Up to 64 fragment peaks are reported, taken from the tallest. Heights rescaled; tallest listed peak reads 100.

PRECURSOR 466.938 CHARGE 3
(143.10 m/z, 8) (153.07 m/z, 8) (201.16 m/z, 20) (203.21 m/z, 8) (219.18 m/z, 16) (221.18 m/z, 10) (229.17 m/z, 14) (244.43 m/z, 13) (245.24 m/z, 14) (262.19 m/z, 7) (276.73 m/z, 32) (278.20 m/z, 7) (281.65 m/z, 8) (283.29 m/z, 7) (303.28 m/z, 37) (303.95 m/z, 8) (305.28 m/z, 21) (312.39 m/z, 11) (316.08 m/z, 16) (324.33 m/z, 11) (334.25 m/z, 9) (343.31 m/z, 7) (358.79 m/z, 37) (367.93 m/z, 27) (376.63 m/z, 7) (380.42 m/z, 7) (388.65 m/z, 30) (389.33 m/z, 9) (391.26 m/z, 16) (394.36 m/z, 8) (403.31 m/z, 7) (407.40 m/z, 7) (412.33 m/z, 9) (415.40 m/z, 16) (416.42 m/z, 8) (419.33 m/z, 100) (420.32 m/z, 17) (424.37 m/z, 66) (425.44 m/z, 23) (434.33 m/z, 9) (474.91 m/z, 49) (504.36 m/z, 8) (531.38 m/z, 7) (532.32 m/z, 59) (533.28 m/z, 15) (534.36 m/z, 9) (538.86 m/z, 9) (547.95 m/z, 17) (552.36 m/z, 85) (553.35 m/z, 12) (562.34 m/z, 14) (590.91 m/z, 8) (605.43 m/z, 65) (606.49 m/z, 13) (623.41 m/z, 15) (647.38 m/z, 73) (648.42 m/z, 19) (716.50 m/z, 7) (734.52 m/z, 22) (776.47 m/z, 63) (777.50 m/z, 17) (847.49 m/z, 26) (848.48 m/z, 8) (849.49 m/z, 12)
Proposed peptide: (+304.21)-NIDEATK(+304.21) [very high, 99%]
Mods: an iTRAQ 8-plex tag on the N-terminus and an iTRAQ 8-plex tag on K7; Theoretical neutral mass: 1397.7976 Da; From protein: Glycylpeptide N-tetradecanoyltransferase (Nmt2, A0A8I5ZLL5); Precursor neutral mass: 1397.792 Da; Stretches of unproven order: none
Interpreted peaks:
552.36: y2+
276.73: y2++
623.41: y3+
312.39: y3++
376.63: y4++
419.33: b1+
532.32: b2+
647.38: b3+
776.47: b4+
388.65: b4++
847.49: b5+
424.37: b5++
474.91: b6++
605.43: y3-H2O+
849.49: y5-H2O+
415.40: b5-H2O++
391.26: a1+
504.36: a2+
434.33: y5++ or y1-NH3+
420.32: b1+ isotope
533.28: b2+ isotope
553.35: y2+ isotope
606.49: y3-H2O+ isotope
648.42: b3+ isotope
777.50: b4+ isotope
848.48: b5+ isotope

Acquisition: Organism(s): Rattus rattus. Experimental condition: material: INS-1E insulinoma cells; strain: INS-1E. The digesting enzyme was trypsin. Acquisition details: instrument LTQ Orbitrap Velos, fragmentation CID. MS2 resolution: low (0.5 m/z tolerance).